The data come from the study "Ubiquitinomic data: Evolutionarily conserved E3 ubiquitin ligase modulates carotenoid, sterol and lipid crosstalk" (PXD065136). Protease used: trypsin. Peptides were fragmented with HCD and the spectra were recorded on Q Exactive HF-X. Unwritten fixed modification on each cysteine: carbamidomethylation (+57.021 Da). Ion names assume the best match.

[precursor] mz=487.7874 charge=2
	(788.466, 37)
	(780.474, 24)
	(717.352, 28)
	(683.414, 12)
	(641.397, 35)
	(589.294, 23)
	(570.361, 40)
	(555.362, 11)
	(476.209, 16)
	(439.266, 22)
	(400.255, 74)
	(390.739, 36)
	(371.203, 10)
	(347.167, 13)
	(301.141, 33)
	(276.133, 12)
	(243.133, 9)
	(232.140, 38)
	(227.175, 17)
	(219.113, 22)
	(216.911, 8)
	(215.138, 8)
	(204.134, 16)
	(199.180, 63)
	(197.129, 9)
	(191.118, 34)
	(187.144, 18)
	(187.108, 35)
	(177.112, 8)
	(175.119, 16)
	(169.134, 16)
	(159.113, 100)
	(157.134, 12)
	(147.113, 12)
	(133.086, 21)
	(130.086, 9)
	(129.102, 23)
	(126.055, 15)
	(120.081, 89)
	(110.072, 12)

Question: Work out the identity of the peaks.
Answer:
ion	m/z
imm. F	120.081
y1-H2O	129.102
y1-NH3	130.086
y1	147.113
a2	159.113
int PV-CO	169.134
b2	187.108
int FA-CO	191.118
int PV	197.129
y2	204.134
int FA	219.113
int FAG	276.133
y4	400.255
y6	570.361
y7	641.397
y8	788.466

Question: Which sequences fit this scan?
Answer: SVFAGLPVGK
Confidence: 0.99
Competing matches: n/a

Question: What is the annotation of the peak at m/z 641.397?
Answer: At m/z 641.397: y7, corresponding to the last 7 residues (AGLPVGK), charge 1+.

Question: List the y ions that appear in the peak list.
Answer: y1, y2, y4, y6, y7 and y8.

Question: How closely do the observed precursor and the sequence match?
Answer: From the calculated m/z, 487.7871, an error of +0.6 ppm follows.

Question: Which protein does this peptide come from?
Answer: Mitochondrial inner membrane protein (A0A0F7SFI1), residues 728 to 737.